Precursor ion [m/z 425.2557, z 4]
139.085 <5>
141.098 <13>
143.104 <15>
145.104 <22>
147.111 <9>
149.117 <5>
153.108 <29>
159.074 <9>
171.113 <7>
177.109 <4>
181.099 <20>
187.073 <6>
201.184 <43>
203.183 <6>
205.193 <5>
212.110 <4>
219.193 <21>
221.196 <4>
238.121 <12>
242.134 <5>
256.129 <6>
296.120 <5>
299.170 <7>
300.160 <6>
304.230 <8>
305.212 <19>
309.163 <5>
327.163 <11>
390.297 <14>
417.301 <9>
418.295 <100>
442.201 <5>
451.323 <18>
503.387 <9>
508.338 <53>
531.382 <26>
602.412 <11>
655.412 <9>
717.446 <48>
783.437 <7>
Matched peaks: b1+ (418.295), y2+ (508.338), b4+ (717.446), b2+ (531.382), whole tag (305.212), y1+ (451.323), a1+ (390.297), int. PTG-H2O (238.121), b3+ (602.412), y3+ (655.412), a2+ (503.387), int. AD (187.073), int. PTG (256.129)
Candidates:
* (+304.21)-LLADPTGAFGK(+304.21) | almost certain, 99%
Modifications: an iTRAQ 8-plex tag on the N-terminus and an iTRAQ 8-plex tag on K11 | Elemental formula: C64[13C]14H128N18[15N]2O21 | Share of listed intensity explained: 53% | Backbone bonds with an ion: 7 of 10 | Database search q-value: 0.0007 | Protein's organism: Homo sapiens | Order not shown by the fragments: P5-A8

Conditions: The sample was sourced from Homo sapiens. Sample details: strain: Calu-3; material: cells. The proteins had been digested by trypsin. Instrument for these spectra: TripleTOF 5600.